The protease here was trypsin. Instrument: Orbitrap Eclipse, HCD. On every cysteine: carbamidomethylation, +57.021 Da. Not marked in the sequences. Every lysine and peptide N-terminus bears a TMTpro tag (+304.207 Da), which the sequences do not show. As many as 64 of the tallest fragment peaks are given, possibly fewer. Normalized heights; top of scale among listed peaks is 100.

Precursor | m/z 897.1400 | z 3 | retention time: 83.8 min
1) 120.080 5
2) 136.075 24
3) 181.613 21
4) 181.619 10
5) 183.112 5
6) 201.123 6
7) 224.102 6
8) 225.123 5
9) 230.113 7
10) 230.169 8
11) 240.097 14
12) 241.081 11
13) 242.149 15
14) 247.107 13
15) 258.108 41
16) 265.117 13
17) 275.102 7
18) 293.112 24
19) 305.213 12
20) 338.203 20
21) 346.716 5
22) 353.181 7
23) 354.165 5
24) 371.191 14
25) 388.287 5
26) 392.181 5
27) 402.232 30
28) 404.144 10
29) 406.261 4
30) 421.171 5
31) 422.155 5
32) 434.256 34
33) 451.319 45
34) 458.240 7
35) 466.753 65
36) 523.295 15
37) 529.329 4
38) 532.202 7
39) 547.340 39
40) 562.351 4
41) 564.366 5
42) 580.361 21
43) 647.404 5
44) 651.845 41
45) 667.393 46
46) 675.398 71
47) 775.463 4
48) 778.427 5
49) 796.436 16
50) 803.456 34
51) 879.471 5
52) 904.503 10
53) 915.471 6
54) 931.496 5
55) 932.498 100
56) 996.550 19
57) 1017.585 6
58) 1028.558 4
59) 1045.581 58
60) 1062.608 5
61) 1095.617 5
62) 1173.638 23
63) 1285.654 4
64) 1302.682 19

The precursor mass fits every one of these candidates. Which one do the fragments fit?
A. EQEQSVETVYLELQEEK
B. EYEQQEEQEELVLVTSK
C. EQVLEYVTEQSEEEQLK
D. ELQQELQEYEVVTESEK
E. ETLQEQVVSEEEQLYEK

Choose D, ELQQELQEYEVVTESEK.

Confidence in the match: very strong, 99%
Identified fragments:
y1	451.319
y2	580.361
y3	667.393
y4	796.436
y6	996.550
y7	1095.617
b1	434.256
b2	547.340
b3	675.398
b4	803.456
b5	932.498
b6	1045.581
b7	1173.638
b8	1302.682
y2-H2O	562.351
y4-H2O	778.427
b2-H2O	529.329
b5-NH3	915.471
b6-NH3	1028.558
b8-NH3	1285.654
a1	406.261
a3	647.404
a4	775.463
a5	904.503
a6	1017.585
VT-H2O internal	183.112
VT internal	201.123
QE-CO internal	230.113
QE-H2O internal	240.097
LQ internal	242.149
QE internal	258.108
EY-CO internal	265.117
EY-H2O internal	275.102
EY internal	293.112
QEL-H2O internal	353.181
QEL internal	371.191
YEV internal	392.181
EYE-H2O internal	404.144
QEY internal	421.171
EYE internal	422.155
Y immonium	136.075
tag ion	305.213